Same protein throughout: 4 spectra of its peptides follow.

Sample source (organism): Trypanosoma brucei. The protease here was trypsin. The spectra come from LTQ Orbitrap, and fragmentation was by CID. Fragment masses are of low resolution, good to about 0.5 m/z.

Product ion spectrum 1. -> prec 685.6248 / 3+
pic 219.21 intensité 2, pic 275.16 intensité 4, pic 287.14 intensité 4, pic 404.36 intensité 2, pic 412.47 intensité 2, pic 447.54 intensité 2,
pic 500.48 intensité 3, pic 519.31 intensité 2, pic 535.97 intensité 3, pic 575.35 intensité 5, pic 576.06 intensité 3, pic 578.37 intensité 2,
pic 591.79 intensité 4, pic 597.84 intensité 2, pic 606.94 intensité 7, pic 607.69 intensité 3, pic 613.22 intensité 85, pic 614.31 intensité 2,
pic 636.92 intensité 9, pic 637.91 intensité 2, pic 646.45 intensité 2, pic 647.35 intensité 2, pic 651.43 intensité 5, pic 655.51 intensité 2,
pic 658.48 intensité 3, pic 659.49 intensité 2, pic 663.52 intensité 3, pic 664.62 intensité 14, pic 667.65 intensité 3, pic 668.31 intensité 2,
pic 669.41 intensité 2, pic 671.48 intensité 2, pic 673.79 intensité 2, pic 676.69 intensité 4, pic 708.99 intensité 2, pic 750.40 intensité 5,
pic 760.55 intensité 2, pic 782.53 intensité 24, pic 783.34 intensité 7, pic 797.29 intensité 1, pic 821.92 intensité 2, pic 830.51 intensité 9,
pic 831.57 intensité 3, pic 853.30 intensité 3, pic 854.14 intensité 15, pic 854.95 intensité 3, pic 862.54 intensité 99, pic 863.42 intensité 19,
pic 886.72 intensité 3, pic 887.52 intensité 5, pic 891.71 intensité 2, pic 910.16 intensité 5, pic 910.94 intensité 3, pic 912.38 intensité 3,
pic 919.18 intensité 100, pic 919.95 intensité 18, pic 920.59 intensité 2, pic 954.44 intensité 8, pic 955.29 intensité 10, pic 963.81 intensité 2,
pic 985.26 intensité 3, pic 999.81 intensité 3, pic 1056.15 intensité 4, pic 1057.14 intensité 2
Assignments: 275.16: y2 +KK, 404.36: y3 +E, 912.38: y7, 500.48: y8++ +S, 535.97: y9++ +A, 651.43: y11++ +C(cam)A, 782.53: y13++ +M(ox)D, 862.54: y14++ +C(cam), 919.18: y15++ +I, 613.22: y15+++, 954.44: y16++ +A, 219.21: b2 +FA, 985.26: b8, 955.29: b16++, 636.92: b11++ or y16+++
Top candidate: FAIC(cam)M(ox)DC(cam)AASETYDEKK - 99%

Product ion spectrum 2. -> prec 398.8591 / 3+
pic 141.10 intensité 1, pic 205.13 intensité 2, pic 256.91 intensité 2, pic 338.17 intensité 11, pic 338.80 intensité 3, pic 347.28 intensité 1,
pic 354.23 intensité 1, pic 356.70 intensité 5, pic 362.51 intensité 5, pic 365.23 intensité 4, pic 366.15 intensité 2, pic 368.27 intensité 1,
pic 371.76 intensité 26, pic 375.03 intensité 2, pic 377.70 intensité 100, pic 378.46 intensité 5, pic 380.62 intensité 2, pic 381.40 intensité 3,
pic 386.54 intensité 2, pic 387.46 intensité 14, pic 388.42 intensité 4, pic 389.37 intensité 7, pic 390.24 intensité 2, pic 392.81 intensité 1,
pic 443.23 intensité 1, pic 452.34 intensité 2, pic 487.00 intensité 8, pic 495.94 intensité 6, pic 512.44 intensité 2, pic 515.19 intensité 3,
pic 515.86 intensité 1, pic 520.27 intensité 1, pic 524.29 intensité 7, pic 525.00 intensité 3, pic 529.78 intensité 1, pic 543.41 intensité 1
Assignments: 338.17: y5++, 387.46: y6++ +V, 452.34: y7++ +E, 495.94: y8++ +S, 524.29: y9++ +G, 487.00: y8-H2O++
Top candidate: M(ox)GSEVYHSLR - 99%

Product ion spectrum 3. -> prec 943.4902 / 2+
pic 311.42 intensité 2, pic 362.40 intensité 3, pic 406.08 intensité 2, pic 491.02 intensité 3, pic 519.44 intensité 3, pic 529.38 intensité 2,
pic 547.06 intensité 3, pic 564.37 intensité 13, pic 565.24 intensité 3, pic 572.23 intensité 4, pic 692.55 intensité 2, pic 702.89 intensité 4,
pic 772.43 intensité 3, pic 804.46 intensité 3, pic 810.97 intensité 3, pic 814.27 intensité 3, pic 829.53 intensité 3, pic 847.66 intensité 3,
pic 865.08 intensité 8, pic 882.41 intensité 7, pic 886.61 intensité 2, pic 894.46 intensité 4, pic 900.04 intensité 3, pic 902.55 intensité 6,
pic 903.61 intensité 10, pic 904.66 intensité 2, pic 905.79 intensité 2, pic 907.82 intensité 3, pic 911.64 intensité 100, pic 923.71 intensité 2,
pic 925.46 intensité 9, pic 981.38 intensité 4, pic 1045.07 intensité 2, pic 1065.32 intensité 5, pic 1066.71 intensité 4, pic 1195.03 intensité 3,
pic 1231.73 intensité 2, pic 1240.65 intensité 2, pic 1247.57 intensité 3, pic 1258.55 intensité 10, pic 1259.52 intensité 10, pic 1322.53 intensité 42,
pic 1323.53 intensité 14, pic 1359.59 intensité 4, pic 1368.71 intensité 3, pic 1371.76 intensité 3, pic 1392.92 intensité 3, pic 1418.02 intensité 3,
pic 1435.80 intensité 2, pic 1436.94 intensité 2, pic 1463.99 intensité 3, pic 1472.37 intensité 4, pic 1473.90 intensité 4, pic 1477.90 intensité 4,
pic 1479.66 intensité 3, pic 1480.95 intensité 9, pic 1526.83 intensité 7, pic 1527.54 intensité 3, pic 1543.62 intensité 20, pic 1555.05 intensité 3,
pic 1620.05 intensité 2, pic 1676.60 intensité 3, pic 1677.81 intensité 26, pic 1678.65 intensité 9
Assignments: 1322.53: y11, 1435.80: y12 +L, 810.97: y14++ +NA, 1677.81: y15 +G, 564.37: b6, 1065.32: b10, 1359.59: b12 +FM(ox), 1543.62: b14 +IA, 804.46: y7-NH3, 547.06: b6-NH3, 565.24: b6 isotope, 1323.53: y11 isotope, 1436.94: y12 isotope, 1678.65: y15 isotope
Top candidate: HAGNALPFQEFM(ox)IAPVK - 99%

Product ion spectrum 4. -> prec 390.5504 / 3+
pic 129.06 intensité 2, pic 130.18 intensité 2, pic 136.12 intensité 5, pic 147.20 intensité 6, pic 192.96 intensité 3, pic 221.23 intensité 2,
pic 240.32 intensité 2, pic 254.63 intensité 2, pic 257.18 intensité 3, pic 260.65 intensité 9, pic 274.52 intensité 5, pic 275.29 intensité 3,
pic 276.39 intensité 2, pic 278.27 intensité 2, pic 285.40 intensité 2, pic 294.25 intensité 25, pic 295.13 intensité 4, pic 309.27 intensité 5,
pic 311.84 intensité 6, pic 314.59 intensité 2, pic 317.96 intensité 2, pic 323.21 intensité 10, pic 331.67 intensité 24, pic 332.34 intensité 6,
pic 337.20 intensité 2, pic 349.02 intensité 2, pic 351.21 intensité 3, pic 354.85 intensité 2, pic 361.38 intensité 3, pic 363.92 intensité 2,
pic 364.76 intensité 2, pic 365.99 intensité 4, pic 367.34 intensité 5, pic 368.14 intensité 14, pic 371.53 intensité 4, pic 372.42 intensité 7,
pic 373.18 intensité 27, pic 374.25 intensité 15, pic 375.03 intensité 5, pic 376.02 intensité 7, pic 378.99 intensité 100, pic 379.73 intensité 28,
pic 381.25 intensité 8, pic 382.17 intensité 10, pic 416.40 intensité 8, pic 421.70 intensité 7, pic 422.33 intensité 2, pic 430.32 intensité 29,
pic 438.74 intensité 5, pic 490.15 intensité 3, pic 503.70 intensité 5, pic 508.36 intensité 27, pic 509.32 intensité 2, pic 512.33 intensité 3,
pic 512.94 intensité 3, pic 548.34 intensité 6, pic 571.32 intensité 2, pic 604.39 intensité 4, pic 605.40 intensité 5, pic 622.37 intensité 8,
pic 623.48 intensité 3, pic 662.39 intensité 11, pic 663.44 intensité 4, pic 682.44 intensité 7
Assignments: 147.20: y1 +K, 294.25: y2 +F, 508.36: y4 +LT, 622.37: y5 +N, 257.18: b2 +KQ, 548.34: b4 +QY, 662.39: b5 +N, 331.67: b5++, 438.74: b7++ +LT, 136.12: Imm-Y, 509.32: y4 isotope, 623.48: y5 isotope, 663.44: b5 isotope
Top candidate: KQQYNLTFK - 98%

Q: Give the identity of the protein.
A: phosphopyruvate hydratase (Tb10.70.4740, Q38BV6).

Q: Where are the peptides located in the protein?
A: HAGNALPFQEFMIAPVK (156-172), MGSEVYHSLR (182-191), FAICMDCAASETYDEKK (238-254), KQQYNLTFK (254-262).

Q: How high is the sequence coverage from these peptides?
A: Coverage by residue: 52 of 429 (12%).